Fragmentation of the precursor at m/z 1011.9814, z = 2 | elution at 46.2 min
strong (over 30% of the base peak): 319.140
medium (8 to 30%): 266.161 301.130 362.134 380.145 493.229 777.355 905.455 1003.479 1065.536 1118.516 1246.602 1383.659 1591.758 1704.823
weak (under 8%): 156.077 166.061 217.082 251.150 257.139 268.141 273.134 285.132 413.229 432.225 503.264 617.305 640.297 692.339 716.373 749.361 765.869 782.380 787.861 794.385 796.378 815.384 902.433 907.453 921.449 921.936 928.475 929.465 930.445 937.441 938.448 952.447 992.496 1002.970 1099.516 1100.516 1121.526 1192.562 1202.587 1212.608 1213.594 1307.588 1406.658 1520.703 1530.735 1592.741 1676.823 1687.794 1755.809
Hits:
#1 DTYIFHKSEADVNAIHY | 0.99
Formula: C92H131N23O29; Theoretical neutral mass: 2021.9483 Da; Error: -0.0 ppm; Intensity explained: 79%; Bonds covered: 14 of 16; Protein match: Uncharacterized protein (HERILL_LOCUS7955, A0A7R8UQI8); Protein positions: 695-711; Residues whose order the peaks leave open: D1-T2, S8-E9
Ions assigned:
319.140  y2
432.225  y3
503.264  y4
617.305  y5
716.373  y6
902.433  y8
1118.516  y10
1246.602  y11
1383.659  y12
692.339  y12++
1530.735  y13
765.869  y13++
217.082  b2
380.145  b3
493.229  b4
640.297  b5
777.355  b6
905.455  b7
1121.526  b9
1192.562  b10
1307.588  b11
1406.658  b12
1520.703  b13
796.378  b14++
1704.823  b15
921.449  b16++
301.130  y2-H2O
362.134  b3-H2O
787.861  b14-NH3++
1687.794  b15-NH3
749.361  a6
1676.823  a15
1002.970  p-H2O++
1003.479  p-NH3++
251.150  int(IH)
257.139  int(FH-CO)
266.161  int(HK)
285.132  int(FH)
413.229  int(FHK)

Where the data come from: Taxonomy: Hermetia illucens. Whole larvae collected 24 h after injection were ground in liquid nitrogen and lysed in 8 M urea with protease inhibitor, sonicated and centrifuged; peptides were collected by ultrafiltration and analysed by EASY-nLC 1200 nanoLC-MS/MS on a Q Exactive HF-X. The sample: material: whole larvae; time: fifth-instar larvae, 24 h after challenge; treatment: untreated control; extract: 8 M urea lysate, ultrafiltration filtrate (peptides). Measurement was carried out with no protease digestion. Mass spectrometer: Q Exactive HF-X. Fragmentation method: HCD.